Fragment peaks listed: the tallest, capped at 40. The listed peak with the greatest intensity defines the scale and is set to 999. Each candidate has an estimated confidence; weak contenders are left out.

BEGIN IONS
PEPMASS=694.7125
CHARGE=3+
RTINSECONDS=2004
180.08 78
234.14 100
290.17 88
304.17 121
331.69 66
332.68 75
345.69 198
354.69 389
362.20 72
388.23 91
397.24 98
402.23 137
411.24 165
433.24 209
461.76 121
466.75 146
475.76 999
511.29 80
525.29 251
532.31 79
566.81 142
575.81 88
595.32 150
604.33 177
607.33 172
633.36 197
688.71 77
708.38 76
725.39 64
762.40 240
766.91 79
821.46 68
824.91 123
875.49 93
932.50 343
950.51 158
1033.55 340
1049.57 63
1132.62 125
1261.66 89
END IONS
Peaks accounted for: y2 +SK (234.14); y3 +Q (362.20); y4 +A (433.24); y5 +V (532.31); y6 +T (633.36); y7 +E (762.40); y8 +L (875.49); y9 +G (932.50); y10 +T (1033.55); y11 +V (1132.62); y11++ (566.81); y12 +E (1261.66); b5 (607.33); b5++ (304.17); b6 +T (708.38); b6++ (354.69); b7 +L (821.46); b7++ (411.24); b8 +E (950.51); b8++ (475.76); b9 +V (1049.57); b9++ (525.29); b10++ +T (575.81); b11++ +G (604.33); b13++ +LE (725.39); b6-H2O++ (345.69); b7-H2O++ (402.23); b11-H2O++ (595.32); b14-H2O++ (766.91); precursor-H2O+++ (688.71)
Candidate: ARELHTLEVTGLETVAQSK [99%]
Formula: C89H152N26O31 | Calculated mass: 2081.1117 Da | Precursor error: +1.9 ppm | Cleavages seen: 13 of 18 | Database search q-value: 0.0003 | Measured neutral mass: 2081.116 Da | Stretches of unproven order: A1-H5, S18-K19

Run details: Recorded for this sample: run type: standard; material: synthetic tryptic peptide pool. Instrument = Orbitrap Fusion ETD; fragmentation = HCD. These are synthetic peptides, not a digest.